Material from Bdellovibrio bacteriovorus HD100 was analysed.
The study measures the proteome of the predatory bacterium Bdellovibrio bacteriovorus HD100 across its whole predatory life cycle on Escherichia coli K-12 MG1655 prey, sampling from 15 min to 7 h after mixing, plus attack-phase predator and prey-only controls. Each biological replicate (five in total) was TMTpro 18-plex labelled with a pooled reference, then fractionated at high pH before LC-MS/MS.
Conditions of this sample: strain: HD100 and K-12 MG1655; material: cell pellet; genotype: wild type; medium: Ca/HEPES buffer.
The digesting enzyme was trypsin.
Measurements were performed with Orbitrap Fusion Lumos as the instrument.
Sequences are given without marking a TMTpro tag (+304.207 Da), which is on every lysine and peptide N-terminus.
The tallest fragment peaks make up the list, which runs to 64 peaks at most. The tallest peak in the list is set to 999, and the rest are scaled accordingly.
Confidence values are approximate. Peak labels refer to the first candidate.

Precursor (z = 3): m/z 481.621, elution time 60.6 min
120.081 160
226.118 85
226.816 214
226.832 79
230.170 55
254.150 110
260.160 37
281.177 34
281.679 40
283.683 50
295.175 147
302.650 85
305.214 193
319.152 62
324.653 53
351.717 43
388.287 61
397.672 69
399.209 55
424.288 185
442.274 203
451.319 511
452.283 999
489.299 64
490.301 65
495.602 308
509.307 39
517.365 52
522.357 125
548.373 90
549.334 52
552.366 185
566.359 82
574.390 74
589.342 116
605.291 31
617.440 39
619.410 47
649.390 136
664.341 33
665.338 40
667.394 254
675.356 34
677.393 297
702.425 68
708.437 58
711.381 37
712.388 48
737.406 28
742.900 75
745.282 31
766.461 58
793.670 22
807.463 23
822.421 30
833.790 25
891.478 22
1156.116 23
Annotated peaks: 120.081 -> immonium F, 226.118 -> PQ internal, 305.214 -> whole tag, 424.288 -> a1, 451.319 -> y1, 452.283 -> b1, 549.334 -> b2, 552.366 -> y2, 667.394 -> y3, 677.393 -> b3, 766.461 -> y4
Peptide matches:
* FPQVDTK 0.99
Modifications: only the fixed ones | Bonds covered: 6 of 6 | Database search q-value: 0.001 | Protein: Putative sulfatase (Bd2884, Q6MJ97) | Neutral mass: 1441.841 Da | Order not fixed by the main ion series: none